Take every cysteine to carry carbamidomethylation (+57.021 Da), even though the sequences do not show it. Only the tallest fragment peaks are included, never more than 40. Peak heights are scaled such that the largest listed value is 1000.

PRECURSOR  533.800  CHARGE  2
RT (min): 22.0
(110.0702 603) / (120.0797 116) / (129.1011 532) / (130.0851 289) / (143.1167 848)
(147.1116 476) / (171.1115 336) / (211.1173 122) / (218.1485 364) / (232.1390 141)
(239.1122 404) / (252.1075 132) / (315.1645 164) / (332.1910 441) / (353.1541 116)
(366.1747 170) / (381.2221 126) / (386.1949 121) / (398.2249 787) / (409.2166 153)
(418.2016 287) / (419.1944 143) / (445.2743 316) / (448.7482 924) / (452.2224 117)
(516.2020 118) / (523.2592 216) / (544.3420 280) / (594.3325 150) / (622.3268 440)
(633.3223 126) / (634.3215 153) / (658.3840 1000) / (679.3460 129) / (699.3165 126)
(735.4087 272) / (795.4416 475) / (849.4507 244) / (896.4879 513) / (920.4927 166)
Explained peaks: y1 +K (147.1116) | y2 +A (218.1485) | y3 +N (332.1910) | y4 +L (445.2743) | y5 +V (544.3420) | y6 +N (658.3840) | y7 +H (795.4416) | y7(2+) (398.2249) | y8 +T (896.4879) | y8(2+) (448.7482) | b2 +GI (171.1115) | b4 +TH (409.2166) | b5 +N (523.2592) | b6 +V (622.3268) | b7 +L (735.4087) | b8 +N (849.4507) | b9 +A (920.4927) | y1-H2O (129.1011) | y1-NH3 (130.0851) | y3-NH3 (315.1645) | a2 (143.1167) | a4 (381.2221) | a6 (594.3325) | internal TH-CO (211.1173) | internal TH (239.1122) | internal HN (252.1075) | internal THN (353.1541) | internal THNV (452.2224) | H immonium (110.0702)
Leading candidate: GITHNVLNAK
Est. probability: 0.99
Chemical formula: C46H79N15O14 | Cleavages seen: 8 of 9 | Protein match: Protein translocase subunit SecA (secA, A5F9W6) | Organism: Flavobacterium johnsoniae | Precursor neutral mass: 1065.585 Da | Residues the ladder does not order: G1-I2

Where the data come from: The sample material stems from Flavobacterium johnsoniae UW101. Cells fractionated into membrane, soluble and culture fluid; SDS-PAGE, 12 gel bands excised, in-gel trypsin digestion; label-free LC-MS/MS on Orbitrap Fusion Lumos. The sample: strain: UW101; material: soluble fraction; extract: SDS-PAGE gel bands, trypsin digest. Peptides were generated by digestion with trypsin. The spectra were recorded on Orbitrap Fusion Lumos.